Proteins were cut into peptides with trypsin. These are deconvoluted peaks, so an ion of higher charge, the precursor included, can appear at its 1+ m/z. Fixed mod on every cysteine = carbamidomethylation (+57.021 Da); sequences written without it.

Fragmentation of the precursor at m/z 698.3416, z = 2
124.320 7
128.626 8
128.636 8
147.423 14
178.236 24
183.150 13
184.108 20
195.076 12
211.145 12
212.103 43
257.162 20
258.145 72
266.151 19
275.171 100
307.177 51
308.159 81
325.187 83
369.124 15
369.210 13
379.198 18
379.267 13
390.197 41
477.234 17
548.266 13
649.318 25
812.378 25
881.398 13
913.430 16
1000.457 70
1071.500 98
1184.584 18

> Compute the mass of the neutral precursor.
With 1.00728 as the proton mass, (m/z − 1.00728) × 2 = 1394.669 Da.

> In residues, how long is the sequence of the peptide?
13 residues in total.

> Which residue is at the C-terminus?
It is lysine (K).

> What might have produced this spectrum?
NPLASTYTASN[Deamidated]QK
Assignment confidence: high

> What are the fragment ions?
{"y2": 275.171, "y10": 1071.500, "b3": 325.187, "b3-17": 308.159, "y2-17": 258.145, "y9": 1000.457, "b3-18": 307.177, "b2": 212.103, "y3": 390.197, "y6": 649.318, "y7": 812.378, "a2": 184.108, "y2-18": 257.162, "y11": 1184.584, "b4-17": 379.198, "y4": 477.234, "y8": 913.430, "internal PL-28": 183.150, "y5": 548.266, "b2-17": 195.076, "internal PL": 211.145}

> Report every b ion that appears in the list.
b2 and b3.

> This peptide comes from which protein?
CDGSH iron-sulfur domain-containing protein 3, mitochondrial (LOC113493704, A0A7E5VH16, Trichoplusia ni), residues 33 to 45.